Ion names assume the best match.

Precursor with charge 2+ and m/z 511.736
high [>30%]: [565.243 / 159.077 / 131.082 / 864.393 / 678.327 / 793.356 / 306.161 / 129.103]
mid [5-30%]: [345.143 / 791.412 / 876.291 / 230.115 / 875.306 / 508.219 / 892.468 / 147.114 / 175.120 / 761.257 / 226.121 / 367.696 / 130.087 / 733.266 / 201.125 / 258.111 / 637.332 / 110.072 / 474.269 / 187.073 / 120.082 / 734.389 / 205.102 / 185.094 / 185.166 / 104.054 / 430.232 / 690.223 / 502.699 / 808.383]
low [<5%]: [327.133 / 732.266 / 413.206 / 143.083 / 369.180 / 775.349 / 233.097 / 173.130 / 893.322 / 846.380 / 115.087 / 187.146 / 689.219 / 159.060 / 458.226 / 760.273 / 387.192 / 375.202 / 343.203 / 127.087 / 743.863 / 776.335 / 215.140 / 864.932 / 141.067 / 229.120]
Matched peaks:
y5	565.243
b2	159.077
a2	131.082
y8	864.393
y6	678.327
y7	793.356
y2	306.161
b4	345.143
b3	230.115
y4	508.219
y1	175.120
internal-DL-CO	201.125
internal-AAD	258.111
internal-AD	187.073
Imm-M	104.054
a5	430.232
b4-H2O	327.133
internal-AA	143.083
y7-H2O	775.349
y8-H2O	846.380
internal-AA-CO	115.087
b5	458.226
y7-NH3	776.335
b2-H2O	141.067
internal-DL	229.120
Best match: SAADLGSDMR (prob. 99%)
Explained intensity: 69%
Backbone bonds with an ion: 7 of 9
Precursor neutral mass: 1021.457 Da

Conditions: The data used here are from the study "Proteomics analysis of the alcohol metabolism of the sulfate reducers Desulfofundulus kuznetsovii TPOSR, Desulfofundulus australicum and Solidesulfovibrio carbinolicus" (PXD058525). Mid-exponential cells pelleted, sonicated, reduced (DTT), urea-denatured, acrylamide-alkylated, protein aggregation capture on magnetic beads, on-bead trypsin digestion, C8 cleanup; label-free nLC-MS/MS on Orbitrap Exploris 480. Sample conditions: material: cells; genotype: wild type; treatment: electron donor: ethanol; dose: 20 mM; medium: sulfate basal medium with cobalt and vitamin B12; time: mid-exponential phase. The digestion used trypsin. Setup: Orbitrap Exploris 480, HCD.